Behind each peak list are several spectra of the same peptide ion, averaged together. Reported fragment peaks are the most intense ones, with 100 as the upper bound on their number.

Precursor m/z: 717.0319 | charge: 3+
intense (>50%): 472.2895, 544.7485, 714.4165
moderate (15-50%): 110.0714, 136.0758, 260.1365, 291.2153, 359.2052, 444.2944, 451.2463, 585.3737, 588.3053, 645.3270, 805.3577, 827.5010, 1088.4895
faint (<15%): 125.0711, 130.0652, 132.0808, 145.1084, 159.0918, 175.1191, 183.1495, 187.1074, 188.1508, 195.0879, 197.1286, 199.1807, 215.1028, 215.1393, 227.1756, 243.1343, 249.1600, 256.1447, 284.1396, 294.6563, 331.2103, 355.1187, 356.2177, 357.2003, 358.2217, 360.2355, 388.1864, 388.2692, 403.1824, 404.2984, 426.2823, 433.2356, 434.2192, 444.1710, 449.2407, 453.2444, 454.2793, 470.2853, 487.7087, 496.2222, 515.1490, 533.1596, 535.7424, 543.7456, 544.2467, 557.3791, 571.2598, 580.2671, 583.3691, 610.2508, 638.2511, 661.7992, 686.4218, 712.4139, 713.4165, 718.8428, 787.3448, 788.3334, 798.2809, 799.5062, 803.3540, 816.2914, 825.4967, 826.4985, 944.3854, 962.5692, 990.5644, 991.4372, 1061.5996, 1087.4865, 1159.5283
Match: [iTRAQ4plex]-DVLIEIYAPWC[Carbamidomethyl]GHC[Carbamidomethyl]K[iTRAQ4plex]
Conf.: firm
Monoisotopic mass: 2148.0740 Da
Matched intensity: 89%
Marked peaks: 291.2153 (y1), 451.2463 (y2), 588.3053 (y3), 294.6563 (y3(2+)), 645.3270 (y4), 805.3577 (y5), 403.1824 (y5(2+)), 991.4372 (y6), 496.2222 (y6(2+)), 1088.4895 (y7), 544.7485 (y7(2+)), 1159.5283 (y8), 580.2671 (y8(2+)), 661.7992 (y9(2+)), 260.1365 (b1), 359.2052 (b2), 472.2895 (b3), 585.3737 (b4), 714.4165 (b5), 827.5010 (b6), 990.5644 (b7), 1061.5996 (b8), 433.2356 (y2-H2O), 434.2192 (y2-NH3), 788.3334 (y5-NH3), 487.7087 (y6-NH3(2+)), 454.2793 (b3-H2O), 331.2103 (a2), 444.2944 (a3), 557.3791 (a4), 686.4218 (a5), 799.5062 (a6), 962.5692 (a7), 195.0879 (internal GH), 199.1807 (internal LI-CO), 215.1393 (internal IE-CO), 227.1756 (internal LI), 243.1343 (internal IE), 256.1447 (internal PW-CO), 284.1396 (internal PW), 355.1187 (internal C[Carbamidomethyl]GH), 356.2177 (internal LIE), 444.1710 (internal PWC[Carbamidomethyl]), 515.1490 (internal C[Carbamidomethyl]GHC[Carbamidomethyl]), 638.2511 (internal PWC[Carbamidomethyl]GH), 798.2809 (internal PWC[Carbamidomethyl]GHC[Carbamidomethyl]), 110.0714 (imm. H), 136.0758 (imm. Y), 159.0918 (imm. W), 145.1084 (cleaved tag)

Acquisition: The sample was prepared from Plasmodium falciparum. Fragmentation was carried out by HCD.